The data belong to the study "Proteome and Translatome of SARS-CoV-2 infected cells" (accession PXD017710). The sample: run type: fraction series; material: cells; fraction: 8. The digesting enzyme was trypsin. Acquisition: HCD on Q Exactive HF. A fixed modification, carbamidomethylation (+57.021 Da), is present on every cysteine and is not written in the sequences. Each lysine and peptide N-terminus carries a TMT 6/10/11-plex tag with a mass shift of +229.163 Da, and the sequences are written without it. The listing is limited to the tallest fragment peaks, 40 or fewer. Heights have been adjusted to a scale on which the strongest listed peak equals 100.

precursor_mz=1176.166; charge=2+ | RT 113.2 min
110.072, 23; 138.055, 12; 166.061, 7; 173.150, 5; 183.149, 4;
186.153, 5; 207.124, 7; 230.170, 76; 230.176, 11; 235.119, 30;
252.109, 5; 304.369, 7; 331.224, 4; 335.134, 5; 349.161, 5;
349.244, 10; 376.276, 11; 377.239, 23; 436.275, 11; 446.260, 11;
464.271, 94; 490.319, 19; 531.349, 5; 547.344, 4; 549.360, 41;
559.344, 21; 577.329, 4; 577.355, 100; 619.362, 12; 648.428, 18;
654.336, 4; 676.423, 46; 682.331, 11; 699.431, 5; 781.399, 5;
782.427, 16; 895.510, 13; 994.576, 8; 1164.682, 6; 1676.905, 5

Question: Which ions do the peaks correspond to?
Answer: {"H immonium": 110.072, "internal PH-CO": 207.124, "whole tag": 230.170, "internal PH": 235.119, "internal HN": 252.109, "internal NYG": 335.134, "internal PHN": 349.161, "a1": 349.244, "y1": 376.276, "b1": 377.239, "a2": 436.275, "b2-H2O": 446.260, "b2": 464.271, "y2": 490.319, "a3": 549.360, "b3-H2O": 559.344, "b3": 577.355, "y3": 619.362, "a4": 648.428, "b4": 676.423, "internal PHNYGL": 682.331, "y4": 782.427, "y5": 895.510, "y6": 994.576, "y8": 1164.682}

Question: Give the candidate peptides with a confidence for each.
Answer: FSLVPHNYGLVLYENK
ID confidence: very high, 99%

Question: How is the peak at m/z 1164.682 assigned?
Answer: Ion: y8. m/z: 1164.682. Corresponds to the last 8 residues (GLVLYENK), charge 1+.

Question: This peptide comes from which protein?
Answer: Protein Niban 2 (NIBAN2, Q96TA1), residues 89 to 104.

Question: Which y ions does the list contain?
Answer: y1, y2, y3, y4, y5, y6 and y8.